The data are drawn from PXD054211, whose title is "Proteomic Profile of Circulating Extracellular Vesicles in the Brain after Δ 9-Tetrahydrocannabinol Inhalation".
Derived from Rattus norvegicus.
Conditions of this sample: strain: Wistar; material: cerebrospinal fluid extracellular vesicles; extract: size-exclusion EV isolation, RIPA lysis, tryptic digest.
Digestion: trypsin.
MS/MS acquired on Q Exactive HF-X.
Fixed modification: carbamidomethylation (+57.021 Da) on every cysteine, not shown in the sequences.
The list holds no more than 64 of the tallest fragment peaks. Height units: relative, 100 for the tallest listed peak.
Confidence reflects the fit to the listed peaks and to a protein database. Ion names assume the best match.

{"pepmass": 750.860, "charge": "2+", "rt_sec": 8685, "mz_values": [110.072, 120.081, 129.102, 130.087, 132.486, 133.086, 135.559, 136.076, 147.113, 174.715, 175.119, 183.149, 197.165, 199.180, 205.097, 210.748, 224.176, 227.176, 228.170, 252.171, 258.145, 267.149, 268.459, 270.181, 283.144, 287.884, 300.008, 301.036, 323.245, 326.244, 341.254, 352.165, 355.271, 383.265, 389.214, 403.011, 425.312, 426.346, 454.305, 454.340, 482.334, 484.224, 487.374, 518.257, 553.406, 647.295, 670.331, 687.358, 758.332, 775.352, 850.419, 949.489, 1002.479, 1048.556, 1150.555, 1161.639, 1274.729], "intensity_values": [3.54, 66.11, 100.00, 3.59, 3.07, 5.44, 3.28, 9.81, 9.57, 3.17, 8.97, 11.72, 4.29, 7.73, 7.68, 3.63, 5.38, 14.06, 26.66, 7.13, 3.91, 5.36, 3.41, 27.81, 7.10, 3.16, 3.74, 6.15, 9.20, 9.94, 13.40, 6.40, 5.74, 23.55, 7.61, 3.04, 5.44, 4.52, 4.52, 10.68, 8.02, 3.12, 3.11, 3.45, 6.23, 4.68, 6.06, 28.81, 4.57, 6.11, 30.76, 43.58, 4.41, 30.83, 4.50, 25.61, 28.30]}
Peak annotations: 147.113 [y1+ +K], 389.214 [y3+ +NQ], 518.257 [y4+ +E], 647.295 [y5+ +E], 775.352 [y6+ +Q], 1002.479 [y8+ +NL], 205.097 [b2+ +FG], 352.165 [b3+ +F], 129.102 [y1-H2O+], 130.087 [y1-NH3+], 258.145 [y2-NH3+], 758.332 [y6-NH3+], 120.081 [imm(F)]
Rank 1: FGFFNLQEENQK, firm
Mods: none | Theoretical neutral mass: 1499.7045 Da | Bond coverage: 8 of 11 | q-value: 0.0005 | Order taken from the database: F1-G2, N5-L6, N10-Q11